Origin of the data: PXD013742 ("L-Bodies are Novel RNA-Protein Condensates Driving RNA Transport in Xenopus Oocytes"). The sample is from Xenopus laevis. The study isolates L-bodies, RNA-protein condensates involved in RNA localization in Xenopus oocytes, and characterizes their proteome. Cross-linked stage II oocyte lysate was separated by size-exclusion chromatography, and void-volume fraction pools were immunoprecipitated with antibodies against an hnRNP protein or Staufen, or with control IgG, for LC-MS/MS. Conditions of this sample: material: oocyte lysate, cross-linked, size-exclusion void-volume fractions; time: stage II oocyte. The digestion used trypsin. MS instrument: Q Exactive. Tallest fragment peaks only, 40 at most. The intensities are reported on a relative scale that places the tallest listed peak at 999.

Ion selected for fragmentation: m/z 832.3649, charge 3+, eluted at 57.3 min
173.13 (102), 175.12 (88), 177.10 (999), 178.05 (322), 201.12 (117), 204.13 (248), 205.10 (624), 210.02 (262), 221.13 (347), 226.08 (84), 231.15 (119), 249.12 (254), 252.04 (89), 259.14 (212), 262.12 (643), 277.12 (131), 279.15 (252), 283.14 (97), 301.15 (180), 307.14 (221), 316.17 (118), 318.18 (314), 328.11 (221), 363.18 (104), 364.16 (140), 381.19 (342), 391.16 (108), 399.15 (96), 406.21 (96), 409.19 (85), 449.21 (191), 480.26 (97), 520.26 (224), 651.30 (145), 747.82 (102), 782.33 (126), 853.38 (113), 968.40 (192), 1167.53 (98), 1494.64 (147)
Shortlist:
* GFGFVTFENVDDAKDAMMAMNGK, probability 90%
Mods: none; Formula: C108H163N27O35S3; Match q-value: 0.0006; From protein: Cold-inducible RNA-binding protein A (cirbp-a, O93235); Species: Xenopus laevis; Precursor neutral mass: 2494.073 Da; Order taken from the database: G1-F2, V5-D12, A13-K14, G22-K23
Fragment ions:
a2	177.10
b3	262.12
b2	205.10
TF-CO internal	221.13
a4	381.19
y3	318.18
TF internal	249.12
y2	204.13
y5	520.26
y9	968.40
y4	449.21
y3-NH3	301.15
y6	651.30
FE internal	277.12
y7	782.33
VT internal	201.12
y8	853.38
FEN internal	391.16
VT-CO internal	173.13
y11	1167.53
b4	409.19